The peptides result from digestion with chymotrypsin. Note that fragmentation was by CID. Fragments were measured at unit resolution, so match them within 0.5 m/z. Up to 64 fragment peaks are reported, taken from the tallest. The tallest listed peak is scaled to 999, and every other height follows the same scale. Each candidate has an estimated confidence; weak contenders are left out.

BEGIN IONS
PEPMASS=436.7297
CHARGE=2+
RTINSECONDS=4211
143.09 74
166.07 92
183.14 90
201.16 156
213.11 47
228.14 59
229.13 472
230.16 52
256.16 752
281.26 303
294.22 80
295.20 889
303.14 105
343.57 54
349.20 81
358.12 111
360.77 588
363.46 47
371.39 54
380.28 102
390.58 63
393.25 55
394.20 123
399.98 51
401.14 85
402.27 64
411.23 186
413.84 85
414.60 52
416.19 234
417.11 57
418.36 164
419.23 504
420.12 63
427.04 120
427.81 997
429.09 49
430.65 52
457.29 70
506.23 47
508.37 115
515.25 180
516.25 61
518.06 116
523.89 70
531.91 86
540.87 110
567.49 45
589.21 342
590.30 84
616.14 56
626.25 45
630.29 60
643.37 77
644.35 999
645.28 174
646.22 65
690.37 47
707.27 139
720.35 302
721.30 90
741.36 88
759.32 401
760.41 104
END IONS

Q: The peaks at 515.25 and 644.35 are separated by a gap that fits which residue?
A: A residue mass of 129.04, that of glutamate (E), matches the observed gap of 129.10.

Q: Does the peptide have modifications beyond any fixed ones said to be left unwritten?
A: No.

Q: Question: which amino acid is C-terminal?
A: F, that is, phenylalanine.

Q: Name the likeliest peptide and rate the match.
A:
* IDEVLHF [95%]

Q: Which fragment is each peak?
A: 166.07 y1, 303.14 y2, 416.19 y3, 515.25 y4, 644.35 y5, 759.32 y6, 380.28 y6(2+), 229.13 b2, 358.12 b3, 457.29 b4, 707.27 b6, 626.25 y5-H2O, 741.36 y6-H2O, 201.16 a2, 427.81 parent-H2O(2+), 417.11 y3 13C, 516.25 y4 13C, 645.28 y5 13C, 760.41 y6 13C